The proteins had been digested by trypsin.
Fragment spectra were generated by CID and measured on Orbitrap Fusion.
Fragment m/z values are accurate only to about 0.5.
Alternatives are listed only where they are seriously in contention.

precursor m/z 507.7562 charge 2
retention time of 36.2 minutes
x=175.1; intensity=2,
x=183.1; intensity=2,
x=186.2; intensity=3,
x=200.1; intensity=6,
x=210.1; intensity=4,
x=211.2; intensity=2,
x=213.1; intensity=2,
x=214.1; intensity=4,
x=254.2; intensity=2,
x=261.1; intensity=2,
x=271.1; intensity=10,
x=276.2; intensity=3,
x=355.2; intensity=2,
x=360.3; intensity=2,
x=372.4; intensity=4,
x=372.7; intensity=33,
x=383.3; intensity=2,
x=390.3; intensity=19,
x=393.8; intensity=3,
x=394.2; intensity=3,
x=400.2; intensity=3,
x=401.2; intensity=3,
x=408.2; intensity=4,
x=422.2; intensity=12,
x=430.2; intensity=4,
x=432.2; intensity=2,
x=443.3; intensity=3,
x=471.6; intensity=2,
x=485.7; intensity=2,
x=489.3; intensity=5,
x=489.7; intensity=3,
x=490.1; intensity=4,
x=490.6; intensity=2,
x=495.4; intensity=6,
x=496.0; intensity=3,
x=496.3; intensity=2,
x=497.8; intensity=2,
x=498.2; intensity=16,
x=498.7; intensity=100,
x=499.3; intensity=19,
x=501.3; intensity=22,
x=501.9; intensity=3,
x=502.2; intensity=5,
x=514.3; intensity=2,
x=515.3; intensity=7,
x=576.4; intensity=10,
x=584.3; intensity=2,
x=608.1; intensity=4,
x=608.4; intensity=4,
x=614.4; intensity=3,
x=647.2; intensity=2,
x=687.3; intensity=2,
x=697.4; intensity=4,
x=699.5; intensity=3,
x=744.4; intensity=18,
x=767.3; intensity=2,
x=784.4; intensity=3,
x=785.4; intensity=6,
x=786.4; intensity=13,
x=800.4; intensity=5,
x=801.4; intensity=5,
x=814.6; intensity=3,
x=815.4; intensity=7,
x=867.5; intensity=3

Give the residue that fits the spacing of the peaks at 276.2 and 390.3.
The peaks are 114.1 apart, matching asparagine (N) with residue mass 114.0.

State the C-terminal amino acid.
Arginine (R).

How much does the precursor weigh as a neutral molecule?
The expression (m/z − 1.00728) × 2 evaluates to 1013.498 Da.

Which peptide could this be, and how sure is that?
#1 QAAPAWNTR, 0.99

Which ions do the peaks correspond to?
y1: 175.1
b2-NH3: 183.1
b2: 200.1
b3-NH3: 254.2
b3: 271.1
y2: 276.2
y6(2+): 372.7
y3: 390.3
b5-NH3: 422.2
p-H2O(2+): 498.7
y4: 576.4
b6-NH3: 608.4
y6: 744.4
y7: 815.4

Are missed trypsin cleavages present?
No missed sites.

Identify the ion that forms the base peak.
Assignment for m/z 498.7: p-H2O(2+), i.e. the whole peptide after loss of water.

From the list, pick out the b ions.
b2 and b3.

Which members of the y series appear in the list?
y1, y2, y3, y4, y6 and y7.